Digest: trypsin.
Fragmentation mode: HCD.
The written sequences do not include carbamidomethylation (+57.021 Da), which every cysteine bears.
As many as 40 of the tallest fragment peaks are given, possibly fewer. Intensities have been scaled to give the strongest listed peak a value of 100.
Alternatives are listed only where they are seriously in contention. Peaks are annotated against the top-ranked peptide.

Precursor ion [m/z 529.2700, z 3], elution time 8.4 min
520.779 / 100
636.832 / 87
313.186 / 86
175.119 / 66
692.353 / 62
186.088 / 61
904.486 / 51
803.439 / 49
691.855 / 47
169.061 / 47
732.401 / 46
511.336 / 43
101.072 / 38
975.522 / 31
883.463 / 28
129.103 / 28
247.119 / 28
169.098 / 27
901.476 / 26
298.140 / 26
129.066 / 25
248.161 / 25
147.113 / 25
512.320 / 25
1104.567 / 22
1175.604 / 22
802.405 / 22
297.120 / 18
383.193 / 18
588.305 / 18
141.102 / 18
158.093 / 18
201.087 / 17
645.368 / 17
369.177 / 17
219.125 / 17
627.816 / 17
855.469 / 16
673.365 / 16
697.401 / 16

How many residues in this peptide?
Residue count: 16.

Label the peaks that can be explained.
147.113,y1
645.368,y6
732.401,y7
803.439,y8
904.486,y9
975.522,y10
1104.567,y11
1175.604,y12
588.305,y12++
636.832,y13++
186.088,b2
129.103,y1-H2O
691.855,y14-H2O++
692.353,y14-NH3++
169.061,b2-NH3
297.120,b3-NH3
158.093,a2
141.102,internal PA-CO
169.098,internal PA
201.087,internal AE
298.140,internal PAE
369.177,internal PAEA
101.072,imm. Q

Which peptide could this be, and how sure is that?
{"GQQPAEATASTSRGPK": "99%"}